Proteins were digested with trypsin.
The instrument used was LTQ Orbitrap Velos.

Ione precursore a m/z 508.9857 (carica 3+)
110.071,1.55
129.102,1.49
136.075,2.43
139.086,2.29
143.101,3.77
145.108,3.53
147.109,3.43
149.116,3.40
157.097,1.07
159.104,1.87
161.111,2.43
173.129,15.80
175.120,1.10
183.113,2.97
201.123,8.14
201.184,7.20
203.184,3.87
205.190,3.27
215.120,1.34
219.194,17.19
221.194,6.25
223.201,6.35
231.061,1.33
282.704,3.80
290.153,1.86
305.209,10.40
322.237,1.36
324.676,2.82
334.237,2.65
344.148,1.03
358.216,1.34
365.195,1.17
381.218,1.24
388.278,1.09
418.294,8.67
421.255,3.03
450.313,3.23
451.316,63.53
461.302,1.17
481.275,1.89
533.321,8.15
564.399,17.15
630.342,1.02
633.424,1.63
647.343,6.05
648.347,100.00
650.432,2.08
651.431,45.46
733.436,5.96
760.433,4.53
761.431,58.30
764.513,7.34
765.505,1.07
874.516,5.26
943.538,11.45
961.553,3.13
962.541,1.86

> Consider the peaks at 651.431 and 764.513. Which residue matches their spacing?
That is a gap of 113.082, so it matches leucine or isoleucine (L/I) (residue mass 113.084).

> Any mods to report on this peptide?
Yes. On the peptide: an iTRAQ 8-plex tag on the N-terminus, deamidation on N2 and an iTRAQ 8-plex tag on K8.

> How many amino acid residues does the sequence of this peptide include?
It contains 8 residues.

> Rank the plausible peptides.
[iTRAQ8plex]-LN[Deamidated]DIISIK[iTRAQ8plex]
Match confidence: almost certain, 99%

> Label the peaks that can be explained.
ion	m/z
IS-CO internal	173.129
IS-H2O internal	183.113
IS internal	201.123
N[Deamidated]D internal	231.061
y2++	282.704
whole tag	305.209
b1	418.294
y1	451.316
b2	533.321
y2	564.399
b3-H2O	630.342
y3-H2O	633.424
b3	648.347
y3	651.431
a4	733.436
b4	761.431
y4	764.513
b5	874.516
b6-H2O	943.538
b6	961.553

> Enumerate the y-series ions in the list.
y1, y2, y3 and y4.

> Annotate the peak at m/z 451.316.
For m/z 451.316, the assignment is y1: the last residue (K), charge 1+.

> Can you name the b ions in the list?
b1, b2, b3, b4, b5 and b6.